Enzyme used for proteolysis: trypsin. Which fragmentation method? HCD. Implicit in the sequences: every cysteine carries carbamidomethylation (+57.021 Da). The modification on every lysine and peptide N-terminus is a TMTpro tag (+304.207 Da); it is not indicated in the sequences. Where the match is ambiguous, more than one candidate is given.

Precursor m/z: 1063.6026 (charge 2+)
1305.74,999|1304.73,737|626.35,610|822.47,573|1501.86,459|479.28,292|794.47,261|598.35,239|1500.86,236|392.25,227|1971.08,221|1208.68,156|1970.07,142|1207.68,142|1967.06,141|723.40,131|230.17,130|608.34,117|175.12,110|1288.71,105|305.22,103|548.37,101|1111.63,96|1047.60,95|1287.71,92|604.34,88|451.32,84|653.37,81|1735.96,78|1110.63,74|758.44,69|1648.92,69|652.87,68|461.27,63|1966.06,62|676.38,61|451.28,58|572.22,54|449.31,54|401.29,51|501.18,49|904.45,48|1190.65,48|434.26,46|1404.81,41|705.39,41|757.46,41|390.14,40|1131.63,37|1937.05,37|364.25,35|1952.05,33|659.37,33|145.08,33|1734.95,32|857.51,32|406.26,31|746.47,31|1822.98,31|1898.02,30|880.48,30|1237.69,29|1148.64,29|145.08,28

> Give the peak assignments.
y1 +R (175.12), y3 +LL (401.29), y7 (757.46), y11 (1110.63), y12 +P (1207.68), y12 2+ (604.34), y13 +P (1304.73), y13 2+ (652.87), y15 +PV (1500.86), y17 +SF (1734.95), b1 +S (392.25), b2 +S (479.28), b3 +F (626.35), b4 +P (723.40), b5 +V (822.47), y12-NH3 (1190.65), y13-NH3 (1287.71), b2-H2O (461.27), b3-H2O (608.34), b4-H2O (705.39), a1 (364.25), a2 (451.28), a3 (598.35), a5 (794.47), whole tag (305.22), y13 2+ iso1 (653.37), y11 iso1 (1111.63), y12 iso1 (1208.68), y13-NH3 iso1 (1288.71), y13 iso1 (1305.74)

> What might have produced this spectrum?
SSFPVPPPGAQGVAELLR (99%)

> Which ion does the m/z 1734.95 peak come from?
The peak at m/z 1734.95 belongs to y17, i.e. the last 17 residues (SFPVPPPGAQGVAELLR), charge 1+.

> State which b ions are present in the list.
b1, b2, b3, b4 and b5.

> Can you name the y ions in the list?
y1, y3, y7, y11, y12, y13, y15 and y17.

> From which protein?
Malonyl-CoA-acyl carrier protein transacylase, mitochondrial (MCAT, Q8IVS2, Homo sapiens), residues 23 to 40.